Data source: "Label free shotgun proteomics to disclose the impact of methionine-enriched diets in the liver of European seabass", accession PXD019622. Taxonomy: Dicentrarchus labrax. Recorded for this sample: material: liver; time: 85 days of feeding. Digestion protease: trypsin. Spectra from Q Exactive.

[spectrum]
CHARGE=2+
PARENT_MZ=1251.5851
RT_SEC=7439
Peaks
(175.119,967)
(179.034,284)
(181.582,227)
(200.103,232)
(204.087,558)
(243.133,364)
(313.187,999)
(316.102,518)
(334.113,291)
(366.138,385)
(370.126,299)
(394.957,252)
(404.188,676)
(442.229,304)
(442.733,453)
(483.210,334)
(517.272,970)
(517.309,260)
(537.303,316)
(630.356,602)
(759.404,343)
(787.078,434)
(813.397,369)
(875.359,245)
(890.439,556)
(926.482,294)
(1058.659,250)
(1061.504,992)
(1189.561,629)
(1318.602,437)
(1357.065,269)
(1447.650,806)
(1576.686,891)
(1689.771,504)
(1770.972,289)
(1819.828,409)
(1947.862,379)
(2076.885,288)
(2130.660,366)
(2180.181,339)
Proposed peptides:
#1 IAQLEEELEEEQGNMELLNDR, 99%
Calculated monoisotopic mass: 2501.1592 Da
Mass error: -1.4 ppm
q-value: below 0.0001
Neutral mass: 2501.156 Da
Order not fixed by the main ion series: I1-Q3, G13-N14, N19-D20
Interpreted peaks:
ion	m/z
y1	175.12
internal-AQ	200.10
internal-LE	243.13
b3	313.19
y3	404.19
internal-AQLE	442.23
y4	517.27
b5-H2O	537.30
y5	630.36
y6	759.40
b7	813.40
y7	890.44
b8	926.48
y9	1061.50
y10	1189.56
y11	1318.60
y12	1447.65
y13	1576.69
y14	1689.77
y16	1947.86
y17	2076.89